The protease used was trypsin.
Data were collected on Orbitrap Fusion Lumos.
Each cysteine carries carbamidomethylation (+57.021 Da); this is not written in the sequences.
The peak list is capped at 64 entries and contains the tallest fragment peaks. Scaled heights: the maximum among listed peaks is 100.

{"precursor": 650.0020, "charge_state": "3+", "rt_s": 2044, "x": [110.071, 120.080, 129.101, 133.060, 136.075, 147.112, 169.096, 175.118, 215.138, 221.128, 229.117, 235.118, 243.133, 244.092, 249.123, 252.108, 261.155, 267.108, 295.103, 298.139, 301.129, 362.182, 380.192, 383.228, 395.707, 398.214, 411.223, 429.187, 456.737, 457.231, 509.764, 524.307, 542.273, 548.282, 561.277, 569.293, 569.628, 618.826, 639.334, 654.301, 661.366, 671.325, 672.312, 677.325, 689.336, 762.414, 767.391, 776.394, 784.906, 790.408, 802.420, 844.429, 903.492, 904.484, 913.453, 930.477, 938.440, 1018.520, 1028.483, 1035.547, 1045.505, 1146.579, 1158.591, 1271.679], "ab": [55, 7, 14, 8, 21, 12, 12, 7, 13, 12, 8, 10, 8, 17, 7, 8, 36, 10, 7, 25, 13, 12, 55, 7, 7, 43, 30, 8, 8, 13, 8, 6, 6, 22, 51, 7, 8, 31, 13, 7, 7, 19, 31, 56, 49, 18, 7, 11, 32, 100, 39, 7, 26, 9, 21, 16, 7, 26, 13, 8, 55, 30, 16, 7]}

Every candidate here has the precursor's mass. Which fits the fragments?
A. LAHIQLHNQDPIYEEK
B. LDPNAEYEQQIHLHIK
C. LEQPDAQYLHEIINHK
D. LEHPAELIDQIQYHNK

Choice D, LEHPAELIDQIQYHNK.

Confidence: 99%
Fragment ions: 110.07 [immonium H], 129.10 [y1-H2O], 136.08 [immonium Y], 147.11 [y1], 169.10 [PA internal], 215.14 [a2], 229.12 [ID internal], 235.12 [HP internal], 243.13 [b2], 244.09 [DQ internal], 252.11 [HN internal], 261.16 [y2], 267.11 [EH internal], 298.14 [PAE internal], 301.13 [YH internal], 362.18 [b3-H2O], 380.19 [b3], 395.71 [b7^2+], 398.21 [y3], 411.22 [PAEL internal], 429.19 [QYH internal], 457.23 [y7-NH3^2+], 509.76 [b9^2+], 524.31 [PAELI internal], 542.27 [IQYH internal], 548.28 [b5], 561.28 [y4], 569.29 [y14^3+], 569.63 [y14^3+ 13C], 639.33 [PAELID internal], 672.31 [y5-NH3], 677.33 [b6], 689.34 [y5], 762.41 [a7], 776.39 [y13-NH3^2+], 784.91 [y13^2+], 790.41 [b7], 802.42 [y6], 844.43 [b14^2+], 903.49 [b8], 913.45 [y7-NH3], 930.48 [y7], 1018.52 [b9], 1028.48 [y8-NH3], 1045.51 [y8], 1146.58 [b10], 1158.59 [y9], 1271.68 [y10]